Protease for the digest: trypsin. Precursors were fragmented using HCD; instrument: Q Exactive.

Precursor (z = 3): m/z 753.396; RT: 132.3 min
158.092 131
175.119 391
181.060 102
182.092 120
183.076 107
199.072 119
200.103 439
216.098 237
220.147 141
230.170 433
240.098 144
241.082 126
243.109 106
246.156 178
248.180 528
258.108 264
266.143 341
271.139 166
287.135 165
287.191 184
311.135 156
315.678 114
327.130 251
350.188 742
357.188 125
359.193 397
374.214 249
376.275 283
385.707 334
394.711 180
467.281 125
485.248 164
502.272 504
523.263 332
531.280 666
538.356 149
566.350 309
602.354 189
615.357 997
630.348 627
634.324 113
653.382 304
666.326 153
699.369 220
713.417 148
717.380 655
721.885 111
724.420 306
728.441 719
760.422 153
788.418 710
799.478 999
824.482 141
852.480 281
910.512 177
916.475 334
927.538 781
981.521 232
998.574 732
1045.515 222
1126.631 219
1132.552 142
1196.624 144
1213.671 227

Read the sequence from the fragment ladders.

From precursor m/z 753.396 and charge 3+, the neutral mass comes to 2257.166 Da.

y-ion series, C-terminus onward, starting at 19.018 (water plus a proton):
y1 175.119: +156.101 = R
y2 246.156: +71.037 = A
y3 374.214: +128.058 = Q
y4 502.272: +128.058 = Q
y5 615.357: +113.085 = L/I
y6 728.441: +113.084 = L/I
y7 799.478: +71.037 = A
y8 927.538: +128.060 = Q
y9 998.574: +71.036 = A
y10 1126.631: +128.057 = Q
y11 1213.671: +87.040 = S
From: last y ion; to: whole peptide (MH+); difference: 1044.50 = residues not identified by this step

b ions, from the N-terminus, starting at a proton (1.007):
b1 287.191: +286.184 = G with the terminal +229.16
b3 531.280: +244.089 = possibly D + E, or M(+15.99) + P (order not shown)
b4 630.348: +99.068 = V
b5 717.380: +87.032 = S
b6 788.418: +71.038 = A
b7 916.475: +128.057 = Q
b8 1045.515: +129.040 = E
b9 1132.552: +87.037 = S

That gives [TMT6plex]-G[244.089]VSAQESQAQALLQQAR; these steps do not settle the rest. L is written for L/I.

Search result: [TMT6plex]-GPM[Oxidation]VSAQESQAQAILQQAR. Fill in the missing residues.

244.089 = PM[Oxidation] (calculated 244.088)
The whole peptide comes to 2257.169 Da, against 2257.166 measured.

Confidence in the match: confident
Annotation:
158.092 y_1-NH3+
175.119 y_1+
200.103 internal AQ
216.098 internal SQ
230.170 intact tag
240.098 internal QE-H2O
246.156 y_2+
258.108 internal QE
271.139 internal AQA
287.135 internal SAQ
287.191 b_1+
357.188 y_3-NH3+
374.214 y_3+
467.281 b_3-CH4SO+
485.248 y_4-NH3+
502.272 y_4+
531.280 b_3+
566.350 b_4-CH4SO+
602.354 a_4+
615.357 y_5+
630.348 b_4+
653.382 b_5-CH4SO+
699.369 b_5-H2O+
717.380 b_5+
724.420 b_6-CH4SO+
728.441 y_6+
760.422 a_6+
788.418 b_6+
799.478 y_7+
852.480 b_7-CH4SO+
910.512 y_8-NH3+
916.475 b_7+
927.538 y_8+
981.521 b_8-CH4SO+
998.574 y_9+
1045.515 b_8+
1126.631 y_10+
1132.552 b_9+
1213.671 y_11+